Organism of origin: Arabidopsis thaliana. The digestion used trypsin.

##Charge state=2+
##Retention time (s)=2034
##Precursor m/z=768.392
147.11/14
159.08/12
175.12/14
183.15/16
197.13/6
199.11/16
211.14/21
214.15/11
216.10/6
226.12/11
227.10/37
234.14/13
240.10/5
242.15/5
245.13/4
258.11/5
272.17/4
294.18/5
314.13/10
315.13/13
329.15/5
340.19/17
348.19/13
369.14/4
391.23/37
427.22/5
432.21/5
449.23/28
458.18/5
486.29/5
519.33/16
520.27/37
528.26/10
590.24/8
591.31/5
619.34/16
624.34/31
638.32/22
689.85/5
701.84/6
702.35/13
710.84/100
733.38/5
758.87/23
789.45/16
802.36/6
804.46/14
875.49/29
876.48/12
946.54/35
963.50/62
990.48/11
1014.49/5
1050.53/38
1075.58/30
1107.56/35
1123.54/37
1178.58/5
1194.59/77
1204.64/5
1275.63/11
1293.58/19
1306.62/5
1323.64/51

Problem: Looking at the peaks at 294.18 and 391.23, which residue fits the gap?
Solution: A residue mass of 97.05, that of proline (P), matches the observed gap of 97.05.

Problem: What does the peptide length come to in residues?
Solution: The peptide is 15 residues long.

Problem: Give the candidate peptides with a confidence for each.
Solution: SASSQEAADAVKPFK
Match probability: 0.99
Alternatives: none

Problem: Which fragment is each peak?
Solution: 391.23 (y3); 946.54 (y9); 1075.58 (y10); 875.49 (y8); 519.33 (y4); 147.11 (y1); 804.46 (y7); 315.13 (b4-H2O); 159.08 (b2); 590.24 (b6); 294.18 (y2)

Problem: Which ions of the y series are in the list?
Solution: y1, y2, y3, y4, y7, y8, y9 and y10.

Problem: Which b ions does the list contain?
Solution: b2 and b6.